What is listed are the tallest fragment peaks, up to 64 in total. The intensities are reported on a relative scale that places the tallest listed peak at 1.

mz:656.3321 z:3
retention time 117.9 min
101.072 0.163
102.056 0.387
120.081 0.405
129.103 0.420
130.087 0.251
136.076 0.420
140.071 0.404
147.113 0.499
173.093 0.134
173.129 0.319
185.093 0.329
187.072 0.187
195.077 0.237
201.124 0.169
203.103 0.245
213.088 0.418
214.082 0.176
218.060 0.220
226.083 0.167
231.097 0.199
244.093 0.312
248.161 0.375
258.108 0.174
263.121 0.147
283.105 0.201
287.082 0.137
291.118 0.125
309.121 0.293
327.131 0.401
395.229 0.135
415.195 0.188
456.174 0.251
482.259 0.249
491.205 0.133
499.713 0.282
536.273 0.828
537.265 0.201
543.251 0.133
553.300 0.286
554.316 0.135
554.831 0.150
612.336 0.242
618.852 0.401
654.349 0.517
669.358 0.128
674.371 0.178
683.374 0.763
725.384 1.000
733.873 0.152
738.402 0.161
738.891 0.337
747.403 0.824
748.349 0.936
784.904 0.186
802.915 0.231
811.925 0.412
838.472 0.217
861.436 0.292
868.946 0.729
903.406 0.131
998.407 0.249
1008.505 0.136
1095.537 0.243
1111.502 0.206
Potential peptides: {"ETNEQEERLLATASFTK": 0.99}
Mods: none | Precursor error: +5.1 ppm | Neutral mass: 1965.974 Da
Labelled peaks: 147.113: y1 +K, 248.161: y2 +T, 395.229: y3 +F, 482.259: y4 +S, 553.300: y5 +A, 654.349: y6 +T, 725.384: y7 +A, 838.472: y8 +L, 618.852: y11(2+) +ERL, 683.374: y12(2+) +E, 747.403: y13(2+) +Q, 811.925: y14(2+) +E, 868.946: y15(2+) +N, 231.097: b2 +ET, 129.103: y1-18, 130.087: y1-17, 536.273: y5-17, 674.371: y12-18(2+), 738.402: y13-18(2+), 738.891: y13-17(2+), 802.915: y14-18(2+), 213.088: b2-18, 327.131: b3-18, 456.174: b4-18, 499.713: b8-18(2+), 1111.502: b9-18, 102.056: a1, 203.103: a2, 173.093: internal-AT, 226.083: internal-NE-18, 244.093: internal-NE, 258.108: internal-EQ, 415.195: internal-EER, 543.251: internal-QEER, 101.072: Q immonium, 120.081: F immonium

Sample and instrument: The sample analysed here came from Homo sapiens. Experimental condition: material: colorectal tissue, microdissected cells (FFPE); clinical group: cancer. Proteins were subjected to digestion with trypsin. Fragmentation technique: HCD.